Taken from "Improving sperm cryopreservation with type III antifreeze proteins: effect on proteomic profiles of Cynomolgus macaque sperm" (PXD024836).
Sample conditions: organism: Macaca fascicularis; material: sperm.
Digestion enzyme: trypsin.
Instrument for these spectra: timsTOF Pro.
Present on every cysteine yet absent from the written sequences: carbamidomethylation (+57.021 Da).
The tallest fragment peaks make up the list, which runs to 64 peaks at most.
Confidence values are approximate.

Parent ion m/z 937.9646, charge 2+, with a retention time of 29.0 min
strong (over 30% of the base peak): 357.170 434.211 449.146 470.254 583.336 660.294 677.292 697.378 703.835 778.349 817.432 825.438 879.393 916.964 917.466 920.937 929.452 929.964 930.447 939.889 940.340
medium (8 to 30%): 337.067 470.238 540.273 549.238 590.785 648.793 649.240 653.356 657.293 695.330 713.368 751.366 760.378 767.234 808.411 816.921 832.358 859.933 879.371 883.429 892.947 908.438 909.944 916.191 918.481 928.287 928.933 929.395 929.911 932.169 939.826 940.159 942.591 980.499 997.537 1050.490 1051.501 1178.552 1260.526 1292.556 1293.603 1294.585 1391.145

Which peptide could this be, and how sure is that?
NEILLNQK[Carbamyl]TTQDVCR
Match probability: 90%

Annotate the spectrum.
m/z 357.170: b(3)
m/z 434.211: y(3)
m/z 470.254: b(4)
m/z 549.238: y(4)
m/z 583.336: b(5)
m/z 677.292: y(5)
m/z 697.378: b(6)
m/z 751.366: y(12)-17(2+)
m/z 778.349: y(6)
m/z 808.411: b(7)-17
m/z 825.438: b(7)
m/z 879.393: y(7)
m/z 929.452: parent-17(2+)
m/z 1050.490: y(8)
m/z 1178.552: y(9)